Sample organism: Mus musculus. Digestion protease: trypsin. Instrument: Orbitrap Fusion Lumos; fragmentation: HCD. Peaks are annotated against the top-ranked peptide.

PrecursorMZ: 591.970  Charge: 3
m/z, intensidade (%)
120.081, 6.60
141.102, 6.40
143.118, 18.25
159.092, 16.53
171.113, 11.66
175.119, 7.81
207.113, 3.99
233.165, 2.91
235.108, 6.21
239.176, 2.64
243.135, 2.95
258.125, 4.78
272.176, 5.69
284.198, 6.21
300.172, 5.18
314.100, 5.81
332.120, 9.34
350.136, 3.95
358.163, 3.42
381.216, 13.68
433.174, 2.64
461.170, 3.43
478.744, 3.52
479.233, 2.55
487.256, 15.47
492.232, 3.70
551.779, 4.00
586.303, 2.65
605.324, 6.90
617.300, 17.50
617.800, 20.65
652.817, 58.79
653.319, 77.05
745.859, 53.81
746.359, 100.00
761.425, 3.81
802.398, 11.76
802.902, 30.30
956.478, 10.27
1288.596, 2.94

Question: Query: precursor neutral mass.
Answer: Result 1772.888 Da; calc: (m/z − 1.00728) × 3.

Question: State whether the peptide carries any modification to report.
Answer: Nope.

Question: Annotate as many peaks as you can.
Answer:
653.319,y10 2+ isotope
652.817,y10 2+
745.859,y11 2+
617.800,y9 2+ isotope
143.118,a2
617.300,y9 2+
159.092,imm. W
487.256,y7 2+
381.216,y5 2+
802.398,y12 2+
171.113,b2
956.478,y7-NH3
175.119,y1
605.324,y4
120.081,imm. F
284.198,b3
272.176,int(LW-CO)
300.172,int(LW)
258.125,int(WA)
551.779,y8 2+
761.425,y5
478.744,y7-NH3 2+
586.303,prec-NH3 3+

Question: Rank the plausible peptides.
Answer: GLLWAMEPDRPFWR (confident)

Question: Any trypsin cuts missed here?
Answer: Zero.

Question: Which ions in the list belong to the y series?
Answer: y1, y4, y5, y7, y8, y9, y10, y11 and y12.

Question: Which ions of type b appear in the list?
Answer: b2 and b3.